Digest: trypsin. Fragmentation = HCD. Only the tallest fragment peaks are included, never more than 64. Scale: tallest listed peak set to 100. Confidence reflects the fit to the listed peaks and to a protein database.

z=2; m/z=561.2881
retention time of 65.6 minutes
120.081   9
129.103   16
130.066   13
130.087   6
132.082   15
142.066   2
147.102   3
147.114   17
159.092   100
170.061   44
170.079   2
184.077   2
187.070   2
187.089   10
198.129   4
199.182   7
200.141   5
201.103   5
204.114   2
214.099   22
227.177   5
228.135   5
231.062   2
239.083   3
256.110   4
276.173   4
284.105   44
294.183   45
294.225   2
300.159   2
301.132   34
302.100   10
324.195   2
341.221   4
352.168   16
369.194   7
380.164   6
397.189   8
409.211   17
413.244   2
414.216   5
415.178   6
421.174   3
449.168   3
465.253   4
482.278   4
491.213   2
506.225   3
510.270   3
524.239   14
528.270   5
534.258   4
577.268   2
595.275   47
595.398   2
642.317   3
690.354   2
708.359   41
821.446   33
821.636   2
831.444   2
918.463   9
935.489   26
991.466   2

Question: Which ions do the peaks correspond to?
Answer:
159.092	imm(W)
595.275	y5+
294.183	y2+
284.105	b2-NH3+
708.359	y6+
301.132	b2+
821.446	y7+
935.489	y8+
147.114	y1+
409.211	y3+
129.103	y1-H2O+
524.239	y4+
302.100	int(ADD)
918.463	y8-NH3+
120.081	imm(F)
397.189	b3-NH3+
199.182	int(LL-CO)
130.087	y1-NH3+
414.216	b3+
228.135	int(NL)
227.177	int(LL)
200.141	int(NL-CO)
341.221	int(NLL)
276.173	y2-H2O+
510.270	b4-NH3+
506.225	y4-H2O+
449.168	int(ADDF)
300.159	int(LAD)
577.268	y5-H2O+
413.244	int(LLAD)
690.354	y6-H2O+
231.062	int(DD)

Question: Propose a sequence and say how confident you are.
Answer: WNLLADDFK
Conf.: confident, 99%
Alternative assignments: none found

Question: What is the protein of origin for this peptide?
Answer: MICOS complex subunit MIC60 (MIC60, P36112), residues 434 to 442.

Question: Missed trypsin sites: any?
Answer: No.